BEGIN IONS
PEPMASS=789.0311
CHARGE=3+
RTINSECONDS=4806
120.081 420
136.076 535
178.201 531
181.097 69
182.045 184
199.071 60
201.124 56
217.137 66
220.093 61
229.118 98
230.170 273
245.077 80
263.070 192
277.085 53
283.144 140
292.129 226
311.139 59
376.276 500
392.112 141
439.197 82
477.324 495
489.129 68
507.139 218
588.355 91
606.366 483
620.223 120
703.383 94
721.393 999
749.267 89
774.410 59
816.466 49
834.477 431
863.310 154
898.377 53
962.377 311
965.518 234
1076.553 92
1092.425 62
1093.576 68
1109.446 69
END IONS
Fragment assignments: 376.276: y1 +K(tmt) | 477.324: y2 +T | 606.366: y3 +E | 721.393: y4 +D | 834.477: y5 +I | 965.518: y6 +M | 1093.576: y7 +Q | 263.070: b2 +DM(ox) | 392.112: b3 +E | 507.139: b4 +D | 620.223: b5 +L | 749.267: b6 +E | 863.310: b7 +N | 962.377: b8 +V | 1109.446: b9 +F | 588.355: y3-H2O | 703.383: y4-H2O | 816.466: y5-H2O | 1076.553: y7-NH3 | 199.071: b2-CH4SO | 489.129: b4-H2O | 898.377: b8-CH4SO | 1092.425: b9-NH3 | 201.124: internal DL-CO | 229.118: internal DL | 245.077: internal ED | 277.085: internal M(ox)E | 283.144: internal FY-CO | 292.129: internal YQ | 311.139: internal FY | 439.197: internal FYQ | 120.081: imm(F) | 136.076: imm(Y) | 230.170: cleaved tag
Ranked matches:
1. DM(ox)EDLENVFYQMIDETK(tmt) [very high, 99%]
Molecular formula: C99[13C]4H158N21[15N]O37S2; Theoretical neutral mass: 2364.0704 Da; Error: +0.4 ppm; Bond coverage: 15 of 16; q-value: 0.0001

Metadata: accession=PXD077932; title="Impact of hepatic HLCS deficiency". The sample was sourced from Mus musculus. Conditions of this sample: run type: fraction series; material: liver; genotype: Hlcs floxed; time: 24 h fasted; tmt mix: eGFP-injected control and iCre-injected Hlcs liver knockout; fraction: 19. Proteolytic enzyme: trypsin. Precursors were fragmented using HCD; instrument: Orbitrap Fusion Lumos.